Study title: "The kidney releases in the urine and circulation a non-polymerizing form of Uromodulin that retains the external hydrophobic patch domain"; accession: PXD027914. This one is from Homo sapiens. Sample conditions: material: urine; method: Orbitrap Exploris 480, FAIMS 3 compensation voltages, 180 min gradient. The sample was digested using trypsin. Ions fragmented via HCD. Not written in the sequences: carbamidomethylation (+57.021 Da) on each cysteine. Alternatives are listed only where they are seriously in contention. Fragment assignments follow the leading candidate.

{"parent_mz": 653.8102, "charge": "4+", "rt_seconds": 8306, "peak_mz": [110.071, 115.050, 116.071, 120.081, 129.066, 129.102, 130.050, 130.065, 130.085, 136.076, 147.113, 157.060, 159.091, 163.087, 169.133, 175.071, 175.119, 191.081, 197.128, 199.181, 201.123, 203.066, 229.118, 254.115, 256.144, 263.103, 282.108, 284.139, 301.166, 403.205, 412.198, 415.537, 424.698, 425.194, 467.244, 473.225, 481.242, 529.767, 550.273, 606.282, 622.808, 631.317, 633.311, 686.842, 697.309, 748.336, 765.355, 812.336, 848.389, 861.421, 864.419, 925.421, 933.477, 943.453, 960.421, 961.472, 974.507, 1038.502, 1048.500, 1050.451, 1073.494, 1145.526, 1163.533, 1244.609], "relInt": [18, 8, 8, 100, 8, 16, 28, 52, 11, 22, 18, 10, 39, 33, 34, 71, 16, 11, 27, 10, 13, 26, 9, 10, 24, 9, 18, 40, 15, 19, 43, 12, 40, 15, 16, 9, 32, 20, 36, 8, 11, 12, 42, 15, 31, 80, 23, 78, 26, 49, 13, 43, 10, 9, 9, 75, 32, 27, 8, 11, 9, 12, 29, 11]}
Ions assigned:
- 175.119: y(1)
- 403.205: y(3)
- 550.273: y(4)
- 697.309: y(5)
- 812.336: y(6)
- 925.421: y(7)
- 1038.502: y(8)
- 203.066: b(2)
- 1050.451: b(10)
- 1163.533: b(11)
- 633.311: y(5)-CH4SO
- 748.336: y(6)-CH4SO
- 861.421: y(7)-CH4SO
- 974.507: y(8)-CH4SO
- 282.108: b(3)-H2O
- 1145.526: b(11)-H2O
- 175.071: a(2)
- 412.198: internal-PWQ
- 110.071: H immonium
- 120.081: F immonium
- 159.091: W immonium
Leading candidate: DSPVIDGHNDLPWQLLDM[Oxidation]FNNR
ID confidence: 90%
Elemental formula: C114H170N32O37S; Intensity explained: 51%; Cleavages seen: 10 of 21; Organism: Homo sapiens; Precursor neutral mass: 2611.212 Da; Order not fixed by the main ion series: D1-S2, P3-D10, P12-Q14